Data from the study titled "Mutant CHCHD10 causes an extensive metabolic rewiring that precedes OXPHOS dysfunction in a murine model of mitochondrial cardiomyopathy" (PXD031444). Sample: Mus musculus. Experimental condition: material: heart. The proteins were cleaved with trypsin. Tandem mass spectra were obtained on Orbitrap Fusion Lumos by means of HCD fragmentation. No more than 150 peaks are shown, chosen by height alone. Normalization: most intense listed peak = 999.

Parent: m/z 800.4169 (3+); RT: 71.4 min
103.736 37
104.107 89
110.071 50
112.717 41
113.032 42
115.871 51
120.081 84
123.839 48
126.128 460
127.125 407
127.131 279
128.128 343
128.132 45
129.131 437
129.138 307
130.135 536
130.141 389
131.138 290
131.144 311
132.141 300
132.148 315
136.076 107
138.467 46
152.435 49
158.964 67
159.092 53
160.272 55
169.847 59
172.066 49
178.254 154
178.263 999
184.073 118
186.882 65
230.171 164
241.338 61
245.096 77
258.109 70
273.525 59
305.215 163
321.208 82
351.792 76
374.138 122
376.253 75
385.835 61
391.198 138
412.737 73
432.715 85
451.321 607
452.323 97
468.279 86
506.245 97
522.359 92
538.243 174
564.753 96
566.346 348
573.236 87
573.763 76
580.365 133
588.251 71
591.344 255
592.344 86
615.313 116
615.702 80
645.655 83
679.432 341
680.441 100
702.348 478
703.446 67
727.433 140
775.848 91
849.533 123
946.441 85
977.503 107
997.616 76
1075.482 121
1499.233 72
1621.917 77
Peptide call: (tmtpro)-YM(ox)SPM(ox)EAQEFGILDK(tmtpro)
Assignment confidence: 90%
Mods: a TMTpro tag on the N-terminus, oxidation on M2, oxidation on M5 and a TMTpro tag on K15
Theoretical neutral mass: 2398.2046 Da
Cleavages seen: 9 of 14
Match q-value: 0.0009
Organism: Mus musculus
Order not shown by the fragments: P4-M5, A7-F10, G11-I12
Peaks accounted for: imm. F at 120.081 | reporter ion at 126.128 | reporter ion at 127.125 | reporter ion at 127.131 | reporter ion at 128.128 | reporter ion at 128.132 | reporter ion at 129.131 | reporter ion at 129.138 | reporter ion at 130.135 | reporter ion at 130.141 | reporter ion at 131.138 | reporter ion at 131.144 | reporter ion at 132.141 | reporter ion at 132.148 | imm. Y at 136.076 | intact tag at 305.215 | int(PM(ox)E) at 374.138 | y1 at 451.321 | y1 iso1 at 452.323 | b1 at 468.279 | y2 at 566.346 | int(PM(ox)EAQ) at 573.236 | b2 at 615.313 | y3 at 679.432 | y3 iso1 at 680.441 | b3 at 702.348 | y5 at 849.533 | b5 at 946.441 | b6 at 1075.482